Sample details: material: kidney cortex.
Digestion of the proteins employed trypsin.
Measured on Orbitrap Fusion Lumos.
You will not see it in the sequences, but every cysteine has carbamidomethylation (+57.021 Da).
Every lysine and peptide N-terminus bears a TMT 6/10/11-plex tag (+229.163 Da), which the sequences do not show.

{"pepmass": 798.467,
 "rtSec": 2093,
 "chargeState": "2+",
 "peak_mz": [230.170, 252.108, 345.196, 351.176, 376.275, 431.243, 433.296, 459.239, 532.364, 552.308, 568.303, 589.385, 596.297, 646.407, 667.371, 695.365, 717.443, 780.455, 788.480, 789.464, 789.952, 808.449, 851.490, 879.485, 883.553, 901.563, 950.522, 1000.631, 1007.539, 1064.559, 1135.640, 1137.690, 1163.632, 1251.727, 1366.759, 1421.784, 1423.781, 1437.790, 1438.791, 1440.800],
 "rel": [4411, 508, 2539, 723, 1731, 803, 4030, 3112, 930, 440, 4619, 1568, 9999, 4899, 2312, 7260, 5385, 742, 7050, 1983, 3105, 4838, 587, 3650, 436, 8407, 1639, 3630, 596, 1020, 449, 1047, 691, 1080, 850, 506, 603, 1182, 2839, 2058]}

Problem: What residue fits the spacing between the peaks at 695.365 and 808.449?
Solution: The spacing comes out at 113.084. That corresponds to leucine or isoleucine (L/I), residue mass 113.084.

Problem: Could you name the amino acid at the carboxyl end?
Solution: Lysine [K].

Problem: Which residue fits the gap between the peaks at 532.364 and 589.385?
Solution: It works out to 57.021, which fits glycine (G) (residue mass 57.021).

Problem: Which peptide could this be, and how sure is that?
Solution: DNHVLAAGGVGK
Certainty: 99%

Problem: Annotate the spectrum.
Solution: 596.297: b3, 901.563: y8, 695.365: b4, 788.480: y7, 717.443: y6, 646.407: y5, 808.449: b5, 568.303: a3, 230.170: tag ion, 433.296: y2, 879.485: b6, 1000.631: y9, 459.239: b2, 789.952: prec-NH3++, 345.196: b1, 667.371: a4, 789.464: prec-H2O++, 376.275: y1, 950.522: b7, 589.385: y4, 1251.727: y11, 1137.690: y10, 1064.559: b9, 532.364: y3, 431.243: a2, 780.455: a5, 351.176: int(NHV), 1163.632: b10, 1007.539: b8, 851.490: a6, 252.108: int(NH), 1135.640: a10

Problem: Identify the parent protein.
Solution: Nicotinate-nucleotide pyrophosphorylase [carboxylating] (QPRT, A0ABI8AAB2), residues 177 to 188.

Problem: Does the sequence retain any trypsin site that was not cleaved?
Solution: Count: 0.